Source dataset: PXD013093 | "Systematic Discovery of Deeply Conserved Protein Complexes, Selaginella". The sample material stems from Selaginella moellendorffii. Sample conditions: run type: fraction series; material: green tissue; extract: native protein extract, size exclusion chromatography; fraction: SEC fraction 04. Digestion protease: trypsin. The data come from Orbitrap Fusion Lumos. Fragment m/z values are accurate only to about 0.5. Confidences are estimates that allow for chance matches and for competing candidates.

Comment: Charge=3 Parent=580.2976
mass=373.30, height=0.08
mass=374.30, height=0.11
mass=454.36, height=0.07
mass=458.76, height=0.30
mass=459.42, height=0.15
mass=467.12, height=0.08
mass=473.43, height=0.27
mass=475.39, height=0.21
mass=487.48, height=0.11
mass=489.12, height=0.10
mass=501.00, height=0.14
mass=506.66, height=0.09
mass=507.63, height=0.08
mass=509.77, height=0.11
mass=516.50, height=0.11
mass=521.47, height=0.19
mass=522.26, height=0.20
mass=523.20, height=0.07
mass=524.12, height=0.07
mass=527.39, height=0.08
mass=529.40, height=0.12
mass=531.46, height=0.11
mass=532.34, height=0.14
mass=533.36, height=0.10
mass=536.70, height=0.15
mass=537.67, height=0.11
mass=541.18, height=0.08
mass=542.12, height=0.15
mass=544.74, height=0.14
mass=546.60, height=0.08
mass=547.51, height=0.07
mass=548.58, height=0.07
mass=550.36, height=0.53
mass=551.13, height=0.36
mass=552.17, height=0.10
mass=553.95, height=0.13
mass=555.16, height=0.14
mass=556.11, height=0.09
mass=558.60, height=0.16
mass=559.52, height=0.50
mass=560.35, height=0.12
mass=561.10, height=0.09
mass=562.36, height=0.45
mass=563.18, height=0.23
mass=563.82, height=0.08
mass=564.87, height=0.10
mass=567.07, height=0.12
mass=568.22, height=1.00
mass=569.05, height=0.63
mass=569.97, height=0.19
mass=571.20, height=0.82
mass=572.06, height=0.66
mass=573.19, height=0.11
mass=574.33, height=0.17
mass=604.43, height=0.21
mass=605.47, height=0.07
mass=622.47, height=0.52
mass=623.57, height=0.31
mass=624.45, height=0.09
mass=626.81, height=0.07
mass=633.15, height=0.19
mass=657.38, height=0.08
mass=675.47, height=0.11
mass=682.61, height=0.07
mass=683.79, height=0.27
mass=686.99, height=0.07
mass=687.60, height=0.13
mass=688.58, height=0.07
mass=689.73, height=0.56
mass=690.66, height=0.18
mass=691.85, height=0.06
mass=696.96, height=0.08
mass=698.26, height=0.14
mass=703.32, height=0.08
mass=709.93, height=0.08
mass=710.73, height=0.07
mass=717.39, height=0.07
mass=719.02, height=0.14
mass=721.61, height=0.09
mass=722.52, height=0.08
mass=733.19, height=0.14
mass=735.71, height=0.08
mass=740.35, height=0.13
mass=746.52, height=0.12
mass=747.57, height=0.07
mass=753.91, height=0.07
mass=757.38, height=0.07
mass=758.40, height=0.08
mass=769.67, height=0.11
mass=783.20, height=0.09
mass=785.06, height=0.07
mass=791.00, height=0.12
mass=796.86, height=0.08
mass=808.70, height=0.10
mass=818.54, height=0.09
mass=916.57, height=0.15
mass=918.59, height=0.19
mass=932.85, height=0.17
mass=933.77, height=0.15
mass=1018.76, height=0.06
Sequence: KSQSNSADISVFTAQR
Match probability: 99%
Theoretical neutral mass: 1737.8646 Da; Mass error: +3.7 ppm; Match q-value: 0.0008; Protein's organism: Selaginella moellendorffii; Order not shown by the fragments: K1-Q3, S4-V11, Q15-R16
Fragment matches: 374.30 -> y3 | 475.39 -> y4 | 622.47 -> y5 | 698.26 -> y13^2 | 559.52 -> b11^2 | 719.02 -> b14^2 | 550.36 -> b11-H2O^2 | 509.77 -> b10^2 or y9-H2O^2